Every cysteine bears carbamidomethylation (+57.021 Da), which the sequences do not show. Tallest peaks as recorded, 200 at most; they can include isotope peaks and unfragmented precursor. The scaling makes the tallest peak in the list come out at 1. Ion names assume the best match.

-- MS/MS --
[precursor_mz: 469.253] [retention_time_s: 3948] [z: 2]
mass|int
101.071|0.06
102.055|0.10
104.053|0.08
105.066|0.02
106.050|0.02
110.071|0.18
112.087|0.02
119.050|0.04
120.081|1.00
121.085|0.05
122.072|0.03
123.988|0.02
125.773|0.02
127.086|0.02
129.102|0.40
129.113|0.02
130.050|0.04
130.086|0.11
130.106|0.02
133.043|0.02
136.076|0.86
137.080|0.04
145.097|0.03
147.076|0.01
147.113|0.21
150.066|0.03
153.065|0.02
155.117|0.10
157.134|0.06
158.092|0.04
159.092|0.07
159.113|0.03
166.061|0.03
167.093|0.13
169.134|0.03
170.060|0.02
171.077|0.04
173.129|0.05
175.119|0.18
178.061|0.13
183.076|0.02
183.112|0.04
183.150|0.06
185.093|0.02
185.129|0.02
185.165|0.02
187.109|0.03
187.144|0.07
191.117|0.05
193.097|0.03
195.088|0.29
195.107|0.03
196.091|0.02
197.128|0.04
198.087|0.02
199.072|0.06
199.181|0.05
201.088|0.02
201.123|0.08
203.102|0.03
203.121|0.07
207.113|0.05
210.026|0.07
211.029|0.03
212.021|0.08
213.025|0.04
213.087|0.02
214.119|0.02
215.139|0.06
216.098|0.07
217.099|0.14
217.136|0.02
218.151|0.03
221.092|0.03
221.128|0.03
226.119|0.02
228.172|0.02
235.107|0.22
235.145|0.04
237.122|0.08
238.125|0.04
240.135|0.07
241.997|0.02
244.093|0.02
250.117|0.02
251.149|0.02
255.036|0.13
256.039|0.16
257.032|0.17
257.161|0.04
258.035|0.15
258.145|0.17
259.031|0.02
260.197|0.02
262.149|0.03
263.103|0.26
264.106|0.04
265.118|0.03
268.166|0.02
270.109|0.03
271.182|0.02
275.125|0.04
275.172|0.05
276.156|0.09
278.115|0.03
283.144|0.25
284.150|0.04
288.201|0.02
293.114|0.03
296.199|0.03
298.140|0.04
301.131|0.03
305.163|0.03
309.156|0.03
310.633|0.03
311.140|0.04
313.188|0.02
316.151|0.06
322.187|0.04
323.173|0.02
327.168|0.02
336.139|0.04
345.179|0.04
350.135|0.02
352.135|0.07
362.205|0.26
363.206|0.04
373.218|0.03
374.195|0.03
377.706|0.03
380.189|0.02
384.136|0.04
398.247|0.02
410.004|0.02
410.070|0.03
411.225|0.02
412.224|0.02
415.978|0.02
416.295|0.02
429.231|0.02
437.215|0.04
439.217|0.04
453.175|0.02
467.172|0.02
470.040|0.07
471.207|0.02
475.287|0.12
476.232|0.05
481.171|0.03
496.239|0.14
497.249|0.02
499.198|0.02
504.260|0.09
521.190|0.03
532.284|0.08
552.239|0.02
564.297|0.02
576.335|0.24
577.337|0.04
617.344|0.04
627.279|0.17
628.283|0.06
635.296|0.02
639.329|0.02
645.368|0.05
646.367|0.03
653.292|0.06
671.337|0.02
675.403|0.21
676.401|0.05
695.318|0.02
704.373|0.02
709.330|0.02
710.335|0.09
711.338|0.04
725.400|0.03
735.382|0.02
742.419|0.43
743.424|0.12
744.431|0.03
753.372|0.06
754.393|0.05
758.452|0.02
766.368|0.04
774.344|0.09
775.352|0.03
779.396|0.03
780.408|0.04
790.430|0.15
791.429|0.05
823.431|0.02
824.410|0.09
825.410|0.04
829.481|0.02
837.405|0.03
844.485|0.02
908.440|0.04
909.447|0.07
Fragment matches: 147.113: y1 +K | 275.172: y2 +Q | 362.205: y3 +S | 475.287: y4 +I | 576.335: y5 +T | 675.403: y6 +V | 790.430: y7 +D | 263.103: b2 +FD | 129.102: y1-H2O | 130.086: y1-NH3 | 257.161: y2-H2O | 258.145: y2-NH3 | 345.179: y3-NH3 | 235.107: a2 | 298.140: int(DVT-H2O) | 316.151: int(DVT) | 101.071: imm Q | 120.081: imm F | 121.085: imm F 13C | 264.106: b2 13C | 363.206: y3 13C | 577.337: y5 13C | 676.401: y6 13C | 791.429: y7 13C
Rank 1: FDVTISQK
Confidence in the match: almost certain
Also possible: none found
Theoretical neutral mass: 936.4916 Da; Cleavages seen: 7 of 7; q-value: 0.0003; Neutral mass: 936.491 Da; Order not shown by the fragments: none

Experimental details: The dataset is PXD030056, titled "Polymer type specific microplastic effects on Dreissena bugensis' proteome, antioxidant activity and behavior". The sample was prepared from Dreissena rostriformis bugensis. Sample conditions: material: digestive gland. Proteolysis was carried out with trypsin. MS instrument: Q Exactive HF-X.